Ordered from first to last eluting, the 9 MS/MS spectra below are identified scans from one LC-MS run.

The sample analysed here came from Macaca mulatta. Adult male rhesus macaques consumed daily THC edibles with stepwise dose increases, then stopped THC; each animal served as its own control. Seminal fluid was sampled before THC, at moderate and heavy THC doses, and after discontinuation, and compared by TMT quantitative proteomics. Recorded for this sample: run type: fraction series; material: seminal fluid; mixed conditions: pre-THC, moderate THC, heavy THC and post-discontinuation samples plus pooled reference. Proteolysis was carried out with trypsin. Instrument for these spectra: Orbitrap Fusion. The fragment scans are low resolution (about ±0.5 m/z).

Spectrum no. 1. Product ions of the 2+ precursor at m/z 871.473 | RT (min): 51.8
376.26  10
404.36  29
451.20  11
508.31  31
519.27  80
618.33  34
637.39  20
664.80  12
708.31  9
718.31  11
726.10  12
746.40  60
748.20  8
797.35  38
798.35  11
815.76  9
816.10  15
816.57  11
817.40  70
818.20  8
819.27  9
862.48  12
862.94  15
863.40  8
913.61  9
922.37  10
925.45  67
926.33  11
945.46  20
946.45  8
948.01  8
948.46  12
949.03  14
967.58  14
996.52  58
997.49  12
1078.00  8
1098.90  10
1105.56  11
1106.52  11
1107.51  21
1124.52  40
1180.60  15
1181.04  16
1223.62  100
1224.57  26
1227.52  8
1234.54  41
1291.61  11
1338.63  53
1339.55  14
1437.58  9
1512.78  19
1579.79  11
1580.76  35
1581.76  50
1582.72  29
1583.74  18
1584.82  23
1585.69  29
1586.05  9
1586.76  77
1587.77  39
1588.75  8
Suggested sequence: (+304.21)-VDVQAGAC(+57.02)EGK(+304.21) [very high]
Molecular formula: C61[13C]14H126N16[15N]4O24S
Order taken from the database: G6-A7
Identified fragments: 451.20 y1+, 508.31 y2+, 637.39 y3+, 797.35 y4+, 925.45 y6+, 996.52 y7+, 1124.52 y8+, 1223.62 y9+, 1338.63 y10+, 404.36 b1+, 519.27 b2+, 618.33 b3+, 746.40 b4+, 817.40 b5+, 945.46 b7+, 1105.56 b8+, 1234.54 b9+, 1291.61 b10+, 1106.52 y8-H2O+, 1107.51 y8-NH3+, 376.26 a1+, 718.31 a4+, 862.48 precursor-H2O++, 798.35 y4+ iso1, 926.33 y6+ iso1, 946.45 b7+ iso1, 997.49 y7+ iso1, 1224.57 y9+ iso1, 1339.55 y10+ iso1

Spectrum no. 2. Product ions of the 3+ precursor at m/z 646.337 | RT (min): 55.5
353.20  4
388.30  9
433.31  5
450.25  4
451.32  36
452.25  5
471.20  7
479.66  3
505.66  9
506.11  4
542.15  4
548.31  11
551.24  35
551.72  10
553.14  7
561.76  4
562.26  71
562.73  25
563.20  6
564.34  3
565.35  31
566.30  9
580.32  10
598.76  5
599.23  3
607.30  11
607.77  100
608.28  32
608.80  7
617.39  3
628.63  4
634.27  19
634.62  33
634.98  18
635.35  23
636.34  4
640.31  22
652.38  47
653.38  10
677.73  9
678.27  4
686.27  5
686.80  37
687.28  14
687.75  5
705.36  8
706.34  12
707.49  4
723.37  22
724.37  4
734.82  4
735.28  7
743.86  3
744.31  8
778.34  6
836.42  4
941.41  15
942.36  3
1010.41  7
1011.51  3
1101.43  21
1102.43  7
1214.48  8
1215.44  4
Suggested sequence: (+304.21)-QTEDYC(+57.02)LASNK(+304.21) [very high]
Molecular formula: C70[13C]14H135N17[15N]4O28S
Order taken from the database: Q1-D4
Identified fragments: 451.32 y1+, 565.35 y2+, 652.38 y3+, 723.37 y4+, 836.42 y5+, 580.32 y7++, 778.34 b4+, 941.41 b5+, 471.20 b5++, 1101.43 b6+, 551.24 b6++, 1214.48 b7+, 607.77 b7++, 686.80 b9++, 548.31 y2-NH3+, 705.36 y4-H2O+, 706.34 y4-NH3+, 598.76 b7-H2O++, 634.62 b8-H2O++, 677.73 b9-H2O++, 734.82 b10-H2O++, 635.35 a3+ or y3-NH3+, 640.31 precursor-H2O+++, 452.25 y1+ iso1, 566.30 y2+ iso1, 653.38 y3+ iso1, 707.49 y4-NH3+ iso1, 724.37 y4+ iso1, 942.36 b5+ iso1, 1102.43 b6+ iso1, 1215.44 b7+ iso1

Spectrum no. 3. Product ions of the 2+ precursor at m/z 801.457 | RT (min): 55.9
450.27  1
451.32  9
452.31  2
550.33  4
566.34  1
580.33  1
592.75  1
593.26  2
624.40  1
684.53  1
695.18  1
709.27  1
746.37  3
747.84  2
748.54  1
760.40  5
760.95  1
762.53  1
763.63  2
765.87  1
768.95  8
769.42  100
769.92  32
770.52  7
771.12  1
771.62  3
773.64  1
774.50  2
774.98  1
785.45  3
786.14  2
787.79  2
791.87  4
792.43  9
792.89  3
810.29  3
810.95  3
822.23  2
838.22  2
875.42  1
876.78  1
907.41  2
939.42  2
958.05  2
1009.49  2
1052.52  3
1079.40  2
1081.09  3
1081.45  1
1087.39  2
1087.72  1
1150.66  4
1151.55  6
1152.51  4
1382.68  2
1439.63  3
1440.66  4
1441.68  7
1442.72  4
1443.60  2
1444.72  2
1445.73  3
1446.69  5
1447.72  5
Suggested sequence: (+304.21)-M(+15.99)ATADEIVK(+304.21) [high]
Molecular formula: C57[13C]14H122N12[15N]4O22S
Order taken from the database: A2-D5, E6-I7
Identified fragments: 451.32 y1+, 550.33 y2+, 1150.66 y8+, 810.29 b5+, 1052.52 b7+, 1151.55 b8+, 1152.51 b8+ iso1

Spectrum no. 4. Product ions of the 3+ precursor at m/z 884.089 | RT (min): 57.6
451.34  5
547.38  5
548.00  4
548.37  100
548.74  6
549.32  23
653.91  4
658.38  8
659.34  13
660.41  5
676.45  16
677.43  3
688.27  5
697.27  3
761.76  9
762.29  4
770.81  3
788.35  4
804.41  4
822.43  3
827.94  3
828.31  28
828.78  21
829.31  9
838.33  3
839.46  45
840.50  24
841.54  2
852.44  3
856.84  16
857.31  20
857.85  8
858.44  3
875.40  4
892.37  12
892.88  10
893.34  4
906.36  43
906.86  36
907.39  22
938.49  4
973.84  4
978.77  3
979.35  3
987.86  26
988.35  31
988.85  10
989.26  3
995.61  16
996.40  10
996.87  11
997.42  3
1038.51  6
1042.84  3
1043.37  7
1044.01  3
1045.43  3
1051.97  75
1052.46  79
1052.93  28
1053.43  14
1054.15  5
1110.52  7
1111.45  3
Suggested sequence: (+304.21)-AC(+57.02)HDQETC(+57.02)SFDGVYQPK(+304.21) [very high]
Molecular formula: C101[13C]14H174N26[15N]4O37S2
Order taken from the database: A1-D4, Q5-E6, T7-C8
Identified fragments: 451.34 y1+, 548.37 y2+, 676.45 y3+, 839.46 y4+, 938.49 y5+, 995.61 y6+, 1110.52 y7+, 788.35 b4+, 1045.43 b6+, 653.91 b8++, 697.27 b9++, 770.81 b10++, 828.31 b11++, 857.31 b12++, 906.36 b13++, 988.35 b14++, 1051.97 b15++, 658.38 y3-H2O+, 659.34 y3-NH3+, 761.76 b10-H2O++, 660.41 y3-NH3+ iso1, 677.43 y3+ iso1, 840.50 y4+ iso1, 1111.45 y7+ iso1

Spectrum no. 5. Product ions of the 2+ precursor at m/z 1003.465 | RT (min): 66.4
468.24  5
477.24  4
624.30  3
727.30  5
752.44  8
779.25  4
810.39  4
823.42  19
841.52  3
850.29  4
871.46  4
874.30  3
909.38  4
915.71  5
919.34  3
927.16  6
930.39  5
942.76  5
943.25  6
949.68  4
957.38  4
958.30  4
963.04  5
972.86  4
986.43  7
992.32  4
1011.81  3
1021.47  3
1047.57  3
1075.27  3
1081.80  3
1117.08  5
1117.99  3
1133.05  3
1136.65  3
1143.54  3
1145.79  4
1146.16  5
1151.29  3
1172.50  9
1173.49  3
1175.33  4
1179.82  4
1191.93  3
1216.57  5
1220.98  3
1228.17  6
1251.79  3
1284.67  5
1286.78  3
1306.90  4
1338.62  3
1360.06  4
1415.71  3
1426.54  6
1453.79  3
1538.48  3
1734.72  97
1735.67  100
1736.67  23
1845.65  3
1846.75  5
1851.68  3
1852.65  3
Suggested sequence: (+304.21)-YISGFGNEC(+57.02)ASEDPR [high]
Molecular formula: C79[13C]7H129N21[15N]2O30S
Taxon: Macaca mulatta
Order taken from the database: I2-S3, G4-E8, C9-D13, P14-R15
Identified fragments: 1338.62 y12+, 1538.48 y14+, 468.24 b1+, 1172.50 b8+, 1734.72 b13+, 1173.49 b8+ iso1, 1735.67 b13+ iso1

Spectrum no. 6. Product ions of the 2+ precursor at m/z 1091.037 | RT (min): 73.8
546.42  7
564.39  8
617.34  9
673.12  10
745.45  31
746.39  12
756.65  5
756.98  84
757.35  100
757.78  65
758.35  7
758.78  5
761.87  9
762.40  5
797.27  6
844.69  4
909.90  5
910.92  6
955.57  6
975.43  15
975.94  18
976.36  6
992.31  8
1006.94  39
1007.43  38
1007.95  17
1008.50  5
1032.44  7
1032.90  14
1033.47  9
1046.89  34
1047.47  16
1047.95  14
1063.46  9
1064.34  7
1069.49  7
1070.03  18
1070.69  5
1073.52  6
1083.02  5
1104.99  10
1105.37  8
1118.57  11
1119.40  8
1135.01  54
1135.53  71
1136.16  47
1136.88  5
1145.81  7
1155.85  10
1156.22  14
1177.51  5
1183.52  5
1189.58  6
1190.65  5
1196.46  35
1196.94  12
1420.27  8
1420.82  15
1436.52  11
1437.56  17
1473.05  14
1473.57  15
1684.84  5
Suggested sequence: (+304.21)-GIAAQPLYAGYC(+57.02)NHENV [high]
Molecular formula: C90[13C]7H146N24[15N]2O29S
Order taken from the database: G1-A3, P6-L7, G10-V17
Identified fragments: 992.31 y8+, 1063.46 y9+, 1436.52 y12+, 546.42 b3+, 617.34 b4+, 745.45 b5+, 955.57 b7+, 1118.57 b8+, 1189.58 b9+, 975.43 y8-NH3+ or b15++, 746.39 b5+ iso1, 1064.34 y9+ iso1, 1119.40 b8+ iso1, 1190.65 b9+ iso1

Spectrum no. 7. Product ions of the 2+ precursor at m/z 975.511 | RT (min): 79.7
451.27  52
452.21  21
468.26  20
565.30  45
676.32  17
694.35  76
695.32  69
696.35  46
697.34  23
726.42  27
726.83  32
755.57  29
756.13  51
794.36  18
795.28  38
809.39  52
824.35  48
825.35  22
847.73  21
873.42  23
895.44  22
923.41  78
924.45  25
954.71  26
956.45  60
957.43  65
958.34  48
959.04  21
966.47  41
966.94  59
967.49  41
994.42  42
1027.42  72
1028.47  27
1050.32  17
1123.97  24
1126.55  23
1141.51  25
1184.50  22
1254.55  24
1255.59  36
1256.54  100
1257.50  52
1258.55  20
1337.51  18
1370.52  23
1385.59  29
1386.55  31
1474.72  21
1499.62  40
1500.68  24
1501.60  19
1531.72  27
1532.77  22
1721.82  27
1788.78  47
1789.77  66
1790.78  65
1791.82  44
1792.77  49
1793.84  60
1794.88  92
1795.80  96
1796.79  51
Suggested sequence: (+304.21)-NFEEVAFDENK(+304.21) [very high]
Molecular formula: C75[13C]14H134N16[15N]4O28
Order taken from the database: F2-E3
Identified fragments: 451.27 y1+, 565.30 y2+, 694.35 y3+, 809.39 y4+, 956.45 y5+, 1027.42 y6+, 1126.55 y7+, 1255.59 y8+, 1531.72 y10+, 824.35 b4+, 923.41 b5+, 994.42 b6+, 1141.51 b7+, 1256.54 b8+, 1385.59 b9+, 1499.62 b10+, 676.32 y3-H2O+, 895.44 a5+, 966.47 precursor-H2O++, 967.49 precursor-NH3++, 452.21 y1+ iso1, 825.35 b4+ iso1, 924.45 b5+ iso1, 1028.47 y6+ iso1, 1257.50 b8+ iso1, 1386.55 b9+ iso1, 1500.68 b10+ iso1, 1532.77 y10+ iso1

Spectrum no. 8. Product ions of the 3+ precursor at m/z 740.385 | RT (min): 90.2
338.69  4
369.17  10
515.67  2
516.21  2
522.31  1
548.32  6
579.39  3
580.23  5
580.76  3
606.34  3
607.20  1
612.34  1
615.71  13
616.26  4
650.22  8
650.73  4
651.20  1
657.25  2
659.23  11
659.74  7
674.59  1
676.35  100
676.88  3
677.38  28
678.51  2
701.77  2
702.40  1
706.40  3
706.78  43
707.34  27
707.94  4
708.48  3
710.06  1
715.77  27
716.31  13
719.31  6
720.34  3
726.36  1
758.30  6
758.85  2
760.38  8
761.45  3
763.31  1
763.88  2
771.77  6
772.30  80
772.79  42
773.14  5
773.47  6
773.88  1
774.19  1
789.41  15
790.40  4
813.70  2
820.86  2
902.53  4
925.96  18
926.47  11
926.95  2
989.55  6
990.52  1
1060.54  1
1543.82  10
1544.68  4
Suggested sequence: (+304.21)-DHGDWDEASLLPPLPPR [very high]
Molecular formula: C94[13C]7H152N24[15N]2O30
Taxon: Macaca mulatta
Order taken from the database: D1-E7, P13-L14, P15-R17
Identified fragments: 369.17 y3+, 579.39 y5+, 676.35 y6+, 338.69 y6++, 789.41 y7+, 902.53 y8+, 989.55 y9+, 580.23 b7++, 615.71 b8++, 659.23 b9++, 715.77 b10++, 1543.82 b11+, 772.30 b11++, 820.86 b12++, 925.96 b14++, 650.22 b9-H2O++, 706.78 b10-H2O++, 790.40 y7+ iso1, 990.52 y9+ iso1, 1544.68 b11+ iso1

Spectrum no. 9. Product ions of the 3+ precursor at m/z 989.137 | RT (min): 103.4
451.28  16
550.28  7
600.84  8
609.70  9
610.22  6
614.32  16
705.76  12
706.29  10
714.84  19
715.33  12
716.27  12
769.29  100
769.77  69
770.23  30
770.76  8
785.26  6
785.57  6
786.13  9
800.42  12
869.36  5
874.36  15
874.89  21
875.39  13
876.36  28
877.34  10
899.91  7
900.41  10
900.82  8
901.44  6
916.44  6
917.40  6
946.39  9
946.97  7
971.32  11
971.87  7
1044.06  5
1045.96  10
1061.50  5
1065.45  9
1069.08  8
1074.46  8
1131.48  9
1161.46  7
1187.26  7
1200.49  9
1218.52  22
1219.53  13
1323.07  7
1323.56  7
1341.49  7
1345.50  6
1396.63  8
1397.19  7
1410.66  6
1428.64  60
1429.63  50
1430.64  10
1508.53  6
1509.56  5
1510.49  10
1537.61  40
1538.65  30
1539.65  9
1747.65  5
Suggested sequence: (+304.21)-YTFC(+57.02)PTGSPIPVM(+15.99)EGDDDIEVFR [high]
Molecular formula: C125[13C]7H198N28[15N]2O43S2
Order taken from the database: Y1-F3, P5-T6, P9-I10, P11-V12, M13-E14, G15-I19, E20-V21
Identified fragments: 550.28 y4+, 1065.45 y9+, 1341.49 y11+, 1537.61 y13+, 769.29 y13++, 1747.65 y15+, 874.89 y15++, 946.39 y17++, 1045.96 y19++, 716.27 b3+, 876.36 b4+, 1074.46 b6+, 1131.48 b7+, 1218.52 b8+, 609.70 b8++, 1428.64 b10+, 714.84 b10++, 1323.07 b21++, 1396.63 b22++, 1323.56 y11-H2O+, 1200.49 b8-H2O+, 1410.66 b10-H2O+, 877.34 b4+ iso1, 1219.53 b8+ iso1, 1429.63 b10+ iso1, 1538.65 y13+ iso1